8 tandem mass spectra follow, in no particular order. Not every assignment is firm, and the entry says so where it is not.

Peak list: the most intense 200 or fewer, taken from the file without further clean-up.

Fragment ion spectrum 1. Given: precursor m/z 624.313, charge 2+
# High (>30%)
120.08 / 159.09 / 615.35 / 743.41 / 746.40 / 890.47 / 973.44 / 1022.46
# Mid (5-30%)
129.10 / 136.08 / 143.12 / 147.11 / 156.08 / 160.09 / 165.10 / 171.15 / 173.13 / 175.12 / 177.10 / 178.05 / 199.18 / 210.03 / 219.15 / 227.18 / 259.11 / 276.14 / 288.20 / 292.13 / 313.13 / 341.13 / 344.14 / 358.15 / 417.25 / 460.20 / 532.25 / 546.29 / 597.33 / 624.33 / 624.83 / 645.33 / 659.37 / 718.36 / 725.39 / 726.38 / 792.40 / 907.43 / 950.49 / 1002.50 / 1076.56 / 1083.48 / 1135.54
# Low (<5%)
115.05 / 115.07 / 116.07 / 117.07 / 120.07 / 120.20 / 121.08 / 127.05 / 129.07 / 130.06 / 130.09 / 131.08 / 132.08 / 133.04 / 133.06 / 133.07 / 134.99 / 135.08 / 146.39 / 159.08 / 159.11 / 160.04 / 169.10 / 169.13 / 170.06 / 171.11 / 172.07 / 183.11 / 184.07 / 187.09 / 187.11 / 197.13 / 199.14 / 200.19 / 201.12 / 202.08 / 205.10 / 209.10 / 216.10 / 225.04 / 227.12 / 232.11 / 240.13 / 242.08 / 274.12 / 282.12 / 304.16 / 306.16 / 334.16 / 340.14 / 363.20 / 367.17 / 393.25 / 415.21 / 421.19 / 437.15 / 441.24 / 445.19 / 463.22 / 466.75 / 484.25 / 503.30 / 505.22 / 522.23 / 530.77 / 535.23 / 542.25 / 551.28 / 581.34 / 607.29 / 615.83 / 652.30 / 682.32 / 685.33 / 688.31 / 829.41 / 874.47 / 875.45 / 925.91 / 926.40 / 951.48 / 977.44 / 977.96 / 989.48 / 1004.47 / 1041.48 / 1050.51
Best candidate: GNWFQPTIER - 0.99
Intensity explained: 35%; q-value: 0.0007; Source protein: WD repeat-containing protein 43 (Wdr43, Q6ZQL4); Precursor neutral mass: 1246.611 Da; Peptide ends: one end was not made by the enzyme; Order taken from the database: G1-N2, P6-T7
Fragment ions:
120.08 immonium F
121.08 immonium F 13C
159.09 immonium W
160.09 immonium W 13C
172.07 b_2
175.12 y_1
304.16 y_2
340.14 b_3-H2O
341.13 b_3-NH3
358.15 b_3
363.20 y_6-H2O++
417.25 y_3
505.22 b_4
597.33 y_5-H2O
615.35 y_5
725.39 y_6-H2O
726.38 y_6-NH3
743.41 y_6
890.47 y_7
1076.56 y_8

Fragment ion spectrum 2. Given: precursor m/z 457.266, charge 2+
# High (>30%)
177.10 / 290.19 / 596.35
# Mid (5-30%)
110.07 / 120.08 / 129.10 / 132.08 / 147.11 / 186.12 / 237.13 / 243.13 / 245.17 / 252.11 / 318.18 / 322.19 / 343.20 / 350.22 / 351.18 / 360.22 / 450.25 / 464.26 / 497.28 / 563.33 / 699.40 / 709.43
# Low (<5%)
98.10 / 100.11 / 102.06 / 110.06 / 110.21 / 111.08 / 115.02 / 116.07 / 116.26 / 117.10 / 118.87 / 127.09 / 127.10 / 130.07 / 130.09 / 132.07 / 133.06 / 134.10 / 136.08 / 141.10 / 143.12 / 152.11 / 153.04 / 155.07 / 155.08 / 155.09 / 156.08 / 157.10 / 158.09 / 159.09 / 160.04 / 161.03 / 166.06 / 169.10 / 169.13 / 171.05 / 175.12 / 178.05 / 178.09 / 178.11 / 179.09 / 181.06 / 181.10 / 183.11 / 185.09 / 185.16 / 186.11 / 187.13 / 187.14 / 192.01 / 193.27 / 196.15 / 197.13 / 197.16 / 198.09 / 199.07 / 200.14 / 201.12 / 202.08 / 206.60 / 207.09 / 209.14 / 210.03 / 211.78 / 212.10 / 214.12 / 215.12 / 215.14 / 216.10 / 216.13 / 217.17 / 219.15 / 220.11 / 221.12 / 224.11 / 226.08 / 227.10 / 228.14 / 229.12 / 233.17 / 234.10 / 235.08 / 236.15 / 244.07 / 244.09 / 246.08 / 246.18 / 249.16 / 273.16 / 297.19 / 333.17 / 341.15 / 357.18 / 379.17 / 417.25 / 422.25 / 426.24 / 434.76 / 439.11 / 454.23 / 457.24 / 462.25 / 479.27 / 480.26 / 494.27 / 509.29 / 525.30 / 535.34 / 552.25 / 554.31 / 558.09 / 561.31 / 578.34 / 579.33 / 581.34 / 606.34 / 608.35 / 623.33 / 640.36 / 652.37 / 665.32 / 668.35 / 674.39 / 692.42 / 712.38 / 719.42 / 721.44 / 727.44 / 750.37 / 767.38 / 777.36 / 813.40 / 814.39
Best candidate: (+57.02)-FLVHNVK - 0.85
Intensity explained: 66%; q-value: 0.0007; Source protein: Large ribosomal subunit protein eL32 (Rpl32, P62911); Precursor neutral mass: 912.517 Da; Order taken from the database: none
Fragment ions:
110.07 immonium H
111.08 immonium H 13C
120.08 immonium F
129.10 y_1-H2O
130.09 y_1-NH3
147.11 y_1
177.10 a_1
178.11 a_1 13C
186.12 internal-NV-CO
187.13 internal-NV-CO 13C
209.14 internal-VH-CO
214.12 internal-NV
224.11 internal-HN-CO
237.13 internal-VH
246.18 y_2
252.11 internal-HN
290.19 a_2
318.18 b_2
343.20 y_3-NH3
350.22 internal-LVH
351.18 internal-VHN
360.22 y_3
417.25 b_3
450.25 internal-VHNV
464.26 internal-LVHN
479.27 y_4-H2O
480.26 y_4-NH3
497.28 y_4
554.31 b_4
596.35 y_5
640.36 a_5
668.35 b_5
709.43 y_6

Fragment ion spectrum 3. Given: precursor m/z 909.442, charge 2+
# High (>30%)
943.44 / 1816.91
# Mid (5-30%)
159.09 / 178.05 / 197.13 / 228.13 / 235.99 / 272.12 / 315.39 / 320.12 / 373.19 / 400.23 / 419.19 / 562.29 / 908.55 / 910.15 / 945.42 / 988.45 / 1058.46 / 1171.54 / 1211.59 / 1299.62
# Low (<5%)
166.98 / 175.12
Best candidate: VDGFVQLDPQC(+57.02)ASPGAR via the M+1 peak - 0.90
Intensity explained: 51%; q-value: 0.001; Source protein: ATPase family gene 2 protein homolog B (Afg2b, A0A7N9VSG0); Precursor neutral mass: 1816.869 Da (M+1 peak); Order taken from the database: V1-G3, P9-S13, P14-A16
Fragment ions:
175.12 y_1
228.13 internal-VQ
272.12 b_3
320.12 internal-DGF
400.23 y_4
419.19 b_4
943.44 y_9
1058.46 y_10
1171.54 y_11
1299.62 y_12

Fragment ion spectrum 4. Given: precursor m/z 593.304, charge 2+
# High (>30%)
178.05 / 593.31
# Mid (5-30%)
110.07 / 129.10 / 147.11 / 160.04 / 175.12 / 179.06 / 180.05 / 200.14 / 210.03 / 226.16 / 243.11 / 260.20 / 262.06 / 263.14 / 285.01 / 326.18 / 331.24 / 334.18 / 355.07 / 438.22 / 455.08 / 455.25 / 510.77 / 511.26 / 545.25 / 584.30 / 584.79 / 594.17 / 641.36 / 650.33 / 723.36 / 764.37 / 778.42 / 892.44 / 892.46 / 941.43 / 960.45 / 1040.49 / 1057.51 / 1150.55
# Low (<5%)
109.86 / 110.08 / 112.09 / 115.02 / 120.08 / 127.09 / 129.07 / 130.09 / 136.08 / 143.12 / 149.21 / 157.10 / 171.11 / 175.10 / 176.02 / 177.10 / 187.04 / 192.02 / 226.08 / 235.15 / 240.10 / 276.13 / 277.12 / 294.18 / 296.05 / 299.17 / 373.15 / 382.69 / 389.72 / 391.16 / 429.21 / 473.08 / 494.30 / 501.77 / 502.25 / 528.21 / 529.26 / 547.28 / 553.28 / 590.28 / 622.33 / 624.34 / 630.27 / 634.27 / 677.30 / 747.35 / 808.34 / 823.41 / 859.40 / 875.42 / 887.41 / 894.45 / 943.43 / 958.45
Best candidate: KPTSNLHNQF - 0.99
Intensity explained: 35%; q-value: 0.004; Source protein: Proliferation marker protein Ki-67 (Mki67, E9PVX6); Precursor neutral mass: 1184.593 Da; Peptide ends: one end was not made by the enzyme; Order taken from the database: S4-L6
Fragment ions:
110.07 immonium H
120.08 immonium F
226.16 b_2
276.13 y_2-H2O
277.12 y_2-NH3
389.72 b_7++
391.16 y_3-NH3
438.22 b_8-NH3++
502.25 b_9-NH3++
510.77 b_9++
528.21 y_4-NH3
529.26 y_9++
545.25 y_4
584.30 parent-H2O++
584.79 parent-NH3++
593.31 parent++
624.34 b_6-NH3
641.36 b_6
650.33 internal-PTSNLH
778.42 b_7
859.40 y_7
892.46 b_8
943.43 y_8-NH3
960.45 y_8
1040.49 y_9-NH3
1057.51 y_9

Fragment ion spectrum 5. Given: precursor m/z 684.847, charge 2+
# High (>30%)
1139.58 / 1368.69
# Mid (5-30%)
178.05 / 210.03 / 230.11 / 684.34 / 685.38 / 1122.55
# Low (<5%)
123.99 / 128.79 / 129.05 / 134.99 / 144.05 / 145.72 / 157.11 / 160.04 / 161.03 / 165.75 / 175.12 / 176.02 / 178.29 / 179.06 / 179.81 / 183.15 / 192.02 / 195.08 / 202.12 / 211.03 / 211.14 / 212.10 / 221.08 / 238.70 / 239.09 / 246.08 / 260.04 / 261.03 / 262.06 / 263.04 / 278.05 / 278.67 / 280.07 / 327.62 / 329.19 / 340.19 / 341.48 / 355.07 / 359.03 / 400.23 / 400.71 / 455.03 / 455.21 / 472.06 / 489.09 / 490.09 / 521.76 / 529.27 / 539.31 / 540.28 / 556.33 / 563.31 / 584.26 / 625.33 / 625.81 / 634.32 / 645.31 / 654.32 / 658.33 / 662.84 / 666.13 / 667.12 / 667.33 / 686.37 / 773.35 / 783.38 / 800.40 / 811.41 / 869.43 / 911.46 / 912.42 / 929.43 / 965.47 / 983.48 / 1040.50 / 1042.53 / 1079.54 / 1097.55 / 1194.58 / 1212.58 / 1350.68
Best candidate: TQPLEDEARPGR - 0.99
Intensity explained: 61%; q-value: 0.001; Source protein: Scm polycomb group protein like 2 (Scml2, B1AVB3); Precursor neutral mass: 1367.679 Da; Peptide ends: one end was not made by the enzyme; Order taken from the database: D6-E7, A8-R9, P10-G11
Fragment ions:
157.11 y_1-H2O
175.12 y_1
202.12 a_2
212.10 b_2-H2O
230.11 b_2
329.19 y_3
340.19 internal-PLE
400.71 y_7++
455.21 internal-PLED
521.76 y_9++
539.31 y_5-NH3
556.33 y_5
584.26 internal-PLEDE
625.81 y_11-NH3++
634.32 y_11++
783.38 y_7-NH3
800.40 y_7
912.42 y_8-NH3
929.43 y_8
1040.50 b_9
1042.53 y_9
1122.55 y_10-NH3
1139.58 y_10
1194.58 b_11
1368.69 parent

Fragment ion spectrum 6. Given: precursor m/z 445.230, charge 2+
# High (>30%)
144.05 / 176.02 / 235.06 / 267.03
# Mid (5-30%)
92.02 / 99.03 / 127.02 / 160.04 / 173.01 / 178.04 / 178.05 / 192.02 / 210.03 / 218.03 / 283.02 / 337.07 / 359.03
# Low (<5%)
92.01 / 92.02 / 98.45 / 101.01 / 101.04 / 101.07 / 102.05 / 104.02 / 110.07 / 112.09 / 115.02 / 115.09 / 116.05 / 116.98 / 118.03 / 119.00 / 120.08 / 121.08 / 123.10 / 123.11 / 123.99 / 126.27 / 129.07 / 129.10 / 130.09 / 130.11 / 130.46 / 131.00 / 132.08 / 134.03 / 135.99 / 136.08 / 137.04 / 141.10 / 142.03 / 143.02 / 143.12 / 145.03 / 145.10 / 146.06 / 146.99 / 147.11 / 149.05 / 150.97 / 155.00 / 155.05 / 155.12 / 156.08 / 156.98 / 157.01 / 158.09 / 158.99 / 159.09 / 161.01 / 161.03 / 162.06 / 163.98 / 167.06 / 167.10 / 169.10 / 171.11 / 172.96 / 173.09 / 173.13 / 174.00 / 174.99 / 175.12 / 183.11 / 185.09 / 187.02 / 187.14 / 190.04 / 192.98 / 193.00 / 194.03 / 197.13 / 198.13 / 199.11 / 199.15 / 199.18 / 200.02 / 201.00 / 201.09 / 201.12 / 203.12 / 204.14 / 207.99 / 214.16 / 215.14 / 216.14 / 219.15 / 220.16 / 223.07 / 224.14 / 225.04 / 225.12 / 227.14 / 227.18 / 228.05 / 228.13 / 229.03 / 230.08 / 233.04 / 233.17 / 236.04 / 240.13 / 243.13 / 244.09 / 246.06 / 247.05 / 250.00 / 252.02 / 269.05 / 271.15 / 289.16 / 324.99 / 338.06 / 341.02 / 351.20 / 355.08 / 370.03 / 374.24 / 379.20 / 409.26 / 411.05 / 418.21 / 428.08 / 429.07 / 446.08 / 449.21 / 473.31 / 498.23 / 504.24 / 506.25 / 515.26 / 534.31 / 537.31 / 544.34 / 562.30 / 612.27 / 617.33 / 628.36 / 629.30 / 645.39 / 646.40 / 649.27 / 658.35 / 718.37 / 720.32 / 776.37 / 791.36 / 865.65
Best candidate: LFNPENR - 0.80
Precursor neutral mass: 888.445 Da
Fragment ions:
102.05 immonium E
112.09 immonium R-NH3
120.08 immonium F
121.08 immonium F 13C
158.09 y_1-NH3
175.12 y_1
233.17 a_2
289.16 y_2
418.21 y_3
498.23 y_4-NH3
515.26 y_4
612.27 y_5-NH3
629.30 y_5
776.37 y_6

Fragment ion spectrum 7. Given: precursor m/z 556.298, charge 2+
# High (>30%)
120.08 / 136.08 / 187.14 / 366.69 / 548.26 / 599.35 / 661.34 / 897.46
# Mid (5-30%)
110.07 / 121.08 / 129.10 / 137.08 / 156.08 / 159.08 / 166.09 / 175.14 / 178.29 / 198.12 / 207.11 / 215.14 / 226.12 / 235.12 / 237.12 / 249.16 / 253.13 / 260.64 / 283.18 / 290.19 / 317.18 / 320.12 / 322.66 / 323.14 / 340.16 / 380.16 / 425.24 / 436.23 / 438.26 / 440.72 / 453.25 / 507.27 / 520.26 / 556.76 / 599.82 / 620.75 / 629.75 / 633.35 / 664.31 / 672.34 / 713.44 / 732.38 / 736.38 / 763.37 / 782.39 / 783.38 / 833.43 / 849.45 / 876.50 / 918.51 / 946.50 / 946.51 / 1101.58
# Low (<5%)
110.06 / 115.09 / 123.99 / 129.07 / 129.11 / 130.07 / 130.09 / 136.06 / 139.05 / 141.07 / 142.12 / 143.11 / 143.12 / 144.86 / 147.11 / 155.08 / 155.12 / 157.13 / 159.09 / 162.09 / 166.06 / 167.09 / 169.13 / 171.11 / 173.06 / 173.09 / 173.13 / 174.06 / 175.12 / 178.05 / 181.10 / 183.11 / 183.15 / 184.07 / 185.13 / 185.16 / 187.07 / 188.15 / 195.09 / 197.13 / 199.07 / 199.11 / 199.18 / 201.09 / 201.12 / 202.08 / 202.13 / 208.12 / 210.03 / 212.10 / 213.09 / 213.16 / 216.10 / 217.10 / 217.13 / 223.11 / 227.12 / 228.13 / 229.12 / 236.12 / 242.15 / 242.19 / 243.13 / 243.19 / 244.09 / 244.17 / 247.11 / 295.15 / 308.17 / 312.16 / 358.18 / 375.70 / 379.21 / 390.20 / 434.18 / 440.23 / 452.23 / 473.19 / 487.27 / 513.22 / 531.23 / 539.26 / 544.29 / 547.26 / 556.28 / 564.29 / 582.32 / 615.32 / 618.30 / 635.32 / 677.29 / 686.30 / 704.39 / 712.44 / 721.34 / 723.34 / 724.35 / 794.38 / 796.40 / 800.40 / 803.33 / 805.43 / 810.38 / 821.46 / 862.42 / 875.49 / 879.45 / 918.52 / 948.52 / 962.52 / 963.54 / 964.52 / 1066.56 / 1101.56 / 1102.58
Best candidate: TLPQGAGHLAF - 0.99
Intensity explained: 35%; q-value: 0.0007; Source protein: WD repeat-containing protein 46 (Wdr46, Q9Z0H1); Precursor neutral mass: 1110.581 Da; Peptide ends: one end was not made by the enzyme; Order taken from the database: T1-L2, H8-L9
Fragment ions:
110.07 immonium H
120.08 immonium F
121.08 immonium F 13C
166.09 y_1
187.14 a_2
188.15 a_2 13C
197.13 b_2-H2O
215.14 b_2
237.12 y_2
308.17 internal-GHL
323.14 internal-GAGH
379.21 internal-AGHL
440.72 y_9-NH3++
487.27 y_4
544.29 y_5
548.26 internal-PQGAGH
615.32 y_6
672.34 y_7
783.38 y_8-NH3
800.40 y_8
897.46 y_9
918.51 a_10
946.51 b_10

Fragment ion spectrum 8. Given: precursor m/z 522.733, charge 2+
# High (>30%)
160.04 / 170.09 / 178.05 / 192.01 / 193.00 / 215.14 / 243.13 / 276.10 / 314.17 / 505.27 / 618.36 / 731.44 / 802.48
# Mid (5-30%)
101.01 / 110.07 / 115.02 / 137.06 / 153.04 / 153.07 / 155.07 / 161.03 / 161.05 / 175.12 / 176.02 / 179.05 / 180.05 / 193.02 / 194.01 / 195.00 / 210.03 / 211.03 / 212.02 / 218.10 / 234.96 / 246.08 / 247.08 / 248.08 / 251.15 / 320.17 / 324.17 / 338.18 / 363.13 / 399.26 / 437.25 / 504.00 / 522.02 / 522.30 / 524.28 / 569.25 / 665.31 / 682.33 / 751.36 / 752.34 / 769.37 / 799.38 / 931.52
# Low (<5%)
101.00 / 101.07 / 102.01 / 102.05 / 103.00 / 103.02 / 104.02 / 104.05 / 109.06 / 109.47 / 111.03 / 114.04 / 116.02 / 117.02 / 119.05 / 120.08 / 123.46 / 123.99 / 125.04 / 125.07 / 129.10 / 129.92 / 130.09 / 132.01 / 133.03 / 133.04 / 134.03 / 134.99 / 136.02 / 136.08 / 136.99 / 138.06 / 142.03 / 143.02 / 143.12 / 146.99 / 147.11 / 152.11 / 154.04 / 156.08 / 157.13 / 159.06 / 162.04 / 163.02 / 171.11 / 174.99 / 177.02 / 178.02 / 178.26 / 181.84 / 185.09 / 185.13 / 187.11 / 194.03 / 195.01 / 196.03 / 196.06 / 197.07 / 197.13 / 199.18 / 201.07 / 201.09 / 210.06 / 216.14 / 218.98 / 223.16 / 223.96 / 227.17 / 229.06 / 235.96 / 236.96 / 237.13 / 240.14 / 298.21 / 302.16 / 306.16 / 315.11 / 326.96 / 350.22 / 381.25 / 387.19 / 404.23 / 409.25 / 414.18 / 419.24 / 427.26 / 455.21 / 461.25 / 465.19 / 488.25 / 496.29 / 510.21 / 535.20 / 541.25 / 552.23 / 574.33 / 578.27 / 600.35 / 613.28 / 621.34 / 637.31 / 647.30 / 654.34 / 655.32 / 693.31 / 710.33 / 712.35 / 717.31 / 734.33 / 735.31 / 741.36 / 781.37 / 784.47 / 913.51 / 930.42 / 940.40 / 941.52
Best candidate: NMSVHLSPC(+57.02) - 0.99
Intensity explained: 14%; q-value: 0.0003; Precursor neutral mass: 1043.451 Da; Peptide ends: one end was not made by the enzyme; Order taken from the database: none
Fragment ions:
104.05 immonium M
110.07 immonium H
133.04 immonium C(cam)
179.05 y_1
218.10 a_2
276.10 y_2
315.11 b_3-H2O
363.13 y_3
414.18 b_4-H2O
541.25 a_5
552.23 b_5-NH3
569.25 b_5
613.28 y_5
654.34 a_6
665.31 b_6-NH3
682.33 b_6
712.35 y_6
751.36 b_7-H2O
752.34 b_7-NH3
769.37 b_7
781.37 y_7-H2O
799.38 y_7
930.42 y_8

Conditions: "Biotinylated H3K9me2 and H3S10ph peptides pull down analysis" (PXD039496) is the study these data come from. Sampled organism(s): Mus musculus. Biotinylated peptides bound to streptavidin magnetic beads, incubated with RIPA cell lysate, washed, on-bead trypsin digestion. Protease for the digest: trypsin. Instrument: Orbitrap Fusion Lumos. Fragment peaks have been charge-reduced to 1+ wherever their charge could be determined.